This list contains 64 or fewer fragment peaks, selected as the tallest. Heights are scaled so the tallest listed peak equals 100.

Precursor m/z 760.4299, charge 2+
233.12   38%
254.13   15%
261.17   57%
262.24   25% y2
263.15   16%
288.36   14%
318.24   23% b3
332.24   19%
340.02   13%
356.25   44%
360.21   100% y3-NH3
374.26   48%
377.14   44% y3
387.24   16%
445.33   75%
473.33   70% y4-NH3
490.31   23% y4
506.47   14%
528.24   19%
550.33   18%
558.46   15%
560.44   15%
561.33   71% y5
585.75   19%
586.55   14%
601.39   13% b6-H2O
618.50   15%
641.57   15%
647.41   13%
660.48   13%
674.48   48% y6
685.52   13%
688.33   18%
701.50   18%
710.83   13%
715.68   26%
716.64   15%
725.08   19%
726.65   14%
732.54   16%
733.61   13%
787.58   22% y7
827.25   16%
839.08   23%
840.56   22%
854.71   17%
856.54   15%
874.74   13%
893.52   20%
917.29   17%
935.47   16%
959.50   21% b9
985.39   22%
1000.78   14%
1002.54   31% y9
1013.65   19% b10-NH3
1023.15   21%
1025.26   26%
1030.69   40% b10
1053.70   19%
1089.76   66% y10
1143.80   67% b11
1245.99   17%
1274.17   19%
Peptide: VFALSTNLIAIDSR
Confidence: 99%
Runners-up: nothing close
Chemical formula: C68H114N18O21
Cleavages seen: 9 of 13
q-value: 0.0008

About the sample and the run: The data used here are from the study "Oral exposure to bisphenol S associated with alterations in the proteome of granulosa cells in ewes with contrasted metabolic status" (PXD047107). The sample under study is from Ovis aries. The study examines how chronic oral bisphenol S exposure (0 or 50 µg/kg/day) affects the granulosa cell proteome of ewes on restricted or well-fed diets, in a 2x2 design with 4 pooled biological replicates per group. Sample details: strain: Ile-de-France; material: granulosa cells from preovulatory follicles; fraction: gel band 2. Protease for the digest: trypsin. MS instrument: LTQ Orbitrap Velos. Fragment m/z values are accurate only to about 0.5.